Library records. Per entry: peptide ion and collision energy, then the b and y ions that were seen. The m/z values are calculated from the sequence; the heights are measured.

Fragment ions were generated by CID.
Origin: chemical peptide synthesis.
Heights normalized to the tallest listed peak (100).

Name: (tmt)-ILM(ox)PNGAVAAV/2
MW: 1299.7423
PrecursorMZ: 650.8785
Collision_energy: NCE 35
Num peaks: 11
260.1605 29 y3
359.2289 14 y4
456.3383 29 b2
601.3304 100 y7
603.3737 43 b3
698.3832 29 y8
845.4186 14 y9
942.5280 57 b7
958.5026 29 y10
1041.5964 86 b8
1112.6335 14 b9

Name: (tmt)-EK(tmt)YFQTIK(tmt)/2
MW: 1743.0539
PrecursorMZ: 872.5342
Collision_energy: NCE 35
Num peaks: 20
359.2128 8 b1
359.7367 1 y4²⁺
376.2757 77 y1
489.3598 25 y2
513.8049 2 b4²⁺
577.8342 10 b5²⁺
590.4075 33 y3
628.3580 22 b6²⁺
684.9000 19 b7²⁺
693.4315 100 y7²⁺
716.4707 34 b2
718.4661 21 y4
865.5345 12 y5
879.5340 16 b3
1026.6024 26 b4
1028.5978 34 y6
1154.6610 33 b5
1255.7087 31 b6
1368.7927 62 b7
1385.8557 20 y7

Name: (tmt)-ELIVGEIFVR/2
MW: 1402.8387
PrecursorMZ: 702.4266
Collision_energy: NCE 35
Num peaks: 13
359.2128 20 b1
472.2969 20 b2
534.3398 20 y4
585.3809 30 b3
684.4493 100 b4
720.4039 20 y6
819.4723 30 y7
870.5134 40 b6
932.5564 20 y8
983.5975 20 b7
1045.6405 20 y9
1130.6659 20 b8
1229.7343 10 b9

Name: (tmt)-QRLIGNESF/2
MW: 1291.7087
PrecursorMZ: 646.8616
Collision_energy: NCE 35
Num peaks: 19
253.1183 5 y2
358.2288 6 b1
370.7527 9 b4²⁺
399.2634 4 b5²⁺
456.2849 20 b6²⁺
496.2038 2 y4
514.3299 11 b2
520.8062 78 b7²⁺
553.2253 1 y5
564.3221 100 b8²⁺
627.4139 6 b3
666.3093 2 y6
740.4980 12 b4
779.3934 2 y7
797.5195 5 b5
911.5624 7 b6
935.4945 7 y8
1040.6050 8 b7
1127.6371 2 b8

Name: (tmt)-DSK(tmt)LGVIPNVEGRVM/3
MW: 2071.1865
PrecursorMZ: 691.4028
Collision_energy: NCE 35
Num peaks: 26
345.1971 10 b1
395.2472 2 b3²⁺
451.7892 10 b4²⁺
462.2493 20 y4
480.2999 18 b5²⁺
507.7737 3 y9²⁺
529.8342 85 b6²⁺
586.3762 100 b7²⁺
591.2919 3 y5
634.9026 8 b8²⁺
642.3607 18 y12²⁺
741.4583 15 b10²⁺
804.4033 7 y7
805.9796 30 b11²⁺
820.9896 3 y13²⁺
834.4902 5 b12²⁺
864.5056 28 y14²⁺
901.4560 68 y8
902.5712 37 b4
912.5408 3 b13²⁺
959.5926 30 b5
1014.5401 10 y9
1058.6610 8 b6
1113.6085 3 y10
1170.6300 5 y11
1171.7451 13 b7

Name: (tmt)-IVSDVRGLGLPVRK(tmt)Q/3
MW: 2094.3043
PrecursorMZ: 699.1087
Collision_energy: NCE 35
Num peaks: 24
343.2543 7 b1
428.7820 1 y5²⁺
442.3227 3 b2
450.2792 2 b6²⁺
485.3240 4 y6²⁺
504.3343 2 y2
513.8347 1 y7²⁺
529.3547 2 b3
563.8427 1 b9²⁺
598.8875 4 y9²⁺
620.3848 1 b10²⁺
644.3817 82 b4
668.9111 1 b11²⁺
676.9380 2 y10²⁺
718.4454 20 b12²⁺
726.4722 100 y11²⁺
743.4501 2 b5
783.9857 1 y12²⁺
796.4959 3 b13²⁺
827.5017 2 y13²⁺
856.5566 3 y5
877.0359 7 y14²⁺
969.6407 22 y6
1196.7677 3 y9

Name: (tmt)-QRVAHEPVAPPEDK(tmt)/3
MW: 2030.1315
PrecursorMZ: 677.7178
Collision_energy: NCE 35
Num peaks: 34
342.7213 1 b4²⁺
358.2288 2 b1
359.2027 15 y4²⁺
376.2757 26 y1
407.7290 74 y5²⁺
411.2508 12 b5²⁺
443.2476 4 y6²⁺
475.7721 30 b6²⁺
491.3027 11 y2
492.7818 3 y7²⁺
514.3299 2 b2
524.2985 19 b7²⁺
541.3082 7 y8²⁺
573.8327 58 b8²⁺
605.8295 2 y9²⁺
609.3513 100 b9²⁺
613.3983 7 b3
620.3453 10 y3
657.8776 15 b10²⁺
684.4354 3 b4
706.4040 1 b11²⁺
709.8775 1 y11²⁺
717.3980 31 y4
770.9253 3 b12²⁺
814.4508 65 y5
821.4943 8 b5
828.4388 25 b13²⁺
837.4623 2 y13²⁺
885.4879 18 y6
950.5369 20 b6
984.5563 2 y7
1081.6091 13 y8
1146.6581 5 b8
1217.6952 25 b9

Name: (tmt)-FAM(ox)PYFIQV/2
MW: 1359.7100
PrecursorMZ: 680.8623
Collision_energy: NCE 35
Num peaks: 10
246.1448 23 y2
359.2289 23 y3
448.2757 5 b2
506.2973 14 y4
595.3112 47 b3
766.4134 28 y6
855.4272 37 b5
913.4488 5 y7
1002.4957 100 b6
1115.5797 91 b7

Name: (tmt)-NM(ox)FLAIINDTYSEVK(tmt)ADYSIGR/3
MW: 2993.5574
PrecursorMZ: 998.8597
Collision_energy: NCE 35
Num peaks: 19
595.3198 91 y5
619.3588 18 y9²⁺
751.4010 9 b4
781.3839 9 y7
822.4381 18 b5
859.4515 45 y13²⁺
935.5222 27 b6
973.9865 18 y15²⁺
1030.5286 18 y16²⁺
1048.6062 9 b7
1087.0706 9 y17²⁺
1122.5891 18 y18²⁺
1138.6418 9 y8
1179.1311 9 y19²⁺
1200.6296 100 b17²⁺
1252.6654 9 y20²⁺
1277.6761 18 b9
1378.7238 9 b10
1410.7301 18 b21²⁺

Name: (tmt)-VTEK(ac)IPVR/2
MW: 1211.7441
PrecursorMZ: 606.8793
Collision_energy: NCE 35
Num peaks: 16
175.1190 8 y1
329.2386 37 b1
365.2209 4 b4²⁺
371.2401 24 y3
421.7629 2 b5²⁺
430.2863 10 b2
470.2893 1 b6²⁺
484.3242 9 y4
559.3289 38 b3
654.4297 52 y5
729.4344 70 b4
783.4723 15 y6
842.5185 100 b5
884.5200 89 y7
939.5712 5 b6
1038.6396 26 b7

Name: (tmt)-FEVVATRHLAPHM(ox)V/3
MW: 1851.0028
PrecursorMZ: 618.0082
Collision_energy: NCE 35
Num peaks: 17
265.1216 3 y2
402.1806 3 y3
499.2333 12 y4
506.2812 2 b2
516.8056 4 b7²⁺
570.2704 4 y5
574.8033 2 y10²⁺
585.3351 23 b8²⁺
605.3496 1 b3
641.8771 23 b9²⁺
677.3956 100 b10²⁺
704.4180 2 b4
725.9221 6 b11²⁺
775.4551 1 b5
794.4515 29 b12²⁺
820.4134 1 y7
1077.5623 1 y9

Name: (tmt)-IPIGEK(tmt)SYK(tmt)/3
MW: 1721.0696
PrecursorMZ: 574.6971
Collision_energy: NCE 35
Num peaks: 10
343.2543 14 b1
376.2757 1 y1
492.3181 7 y4²⁺
539.3391 1 y2
553.3911 1 b3
585.3502 6 y6²⁺
626.3711 2 y3
641.8922 2 y7²⁺
690.4186 100 y8²⁺
739.4551 1 b5